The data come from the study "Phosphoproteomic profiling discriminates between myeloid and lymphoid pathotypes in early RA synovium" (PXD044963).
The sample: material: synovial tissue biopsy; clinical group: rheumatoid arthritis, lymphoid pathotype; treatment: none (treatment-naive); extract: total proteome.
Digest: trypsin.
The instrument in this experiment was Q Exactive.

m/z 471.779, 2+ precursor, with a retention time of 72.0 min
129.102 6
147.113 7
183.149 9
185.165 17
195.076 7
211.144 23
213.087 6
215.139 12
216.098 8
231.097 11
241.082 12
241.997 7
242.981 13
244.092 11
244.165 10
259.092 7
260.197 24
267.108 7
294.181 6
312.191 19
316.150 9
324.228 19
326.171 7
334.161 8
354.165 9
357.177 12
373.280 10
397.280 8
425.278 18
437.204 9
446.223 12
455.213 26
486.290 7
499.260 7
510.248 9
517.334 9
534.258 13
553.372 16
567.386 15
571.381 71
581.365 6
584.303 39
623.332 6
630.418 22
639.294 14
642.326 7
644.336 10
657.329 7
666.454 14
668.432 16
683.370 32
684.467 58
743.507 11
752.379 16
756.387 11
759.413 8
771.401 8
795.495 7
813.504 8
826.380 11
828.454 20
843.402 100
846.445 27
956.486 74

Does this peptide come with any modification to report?
Yes, this peptide has deamidation on Q2.

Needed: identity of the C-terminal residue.
Lysine, symbol K.

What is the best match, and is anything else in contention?
EQ[Deamidated]LTPLIK (98%)

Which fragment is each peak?
- y1, 147.113
- y2, 260.197
- y3, 373.280
- y5, 571.381
- y6, 684.467
- y7, 813.504
- b2, 259.092
- y1-H2O, 129.102
- y5-H2O, 553.372
- y6-H2O, 666.454
- y7-H2O, 795.495
- b2-H2O, 241.082
- b3-H2O, 354.165
- b4-H2O, 455.213
- a2, 231.097
- internal-LTP-H2O, 294.181
- internal-LTP, 312.191
- internal-PLI, 324.228
- internal-LTPL, 425.278

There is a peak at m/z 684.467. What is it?
The peak at m/z 684.467 belongs to y6, i.e. the last 6 residues (LTPLIK), charge 1+.

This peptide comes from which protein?
Apolipoprotein A-II (APOA2, P02652), residues 70 to 77.

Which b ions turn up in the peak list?
b2.

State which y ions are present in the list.
y1, y2, y3, y5, y6 and y7.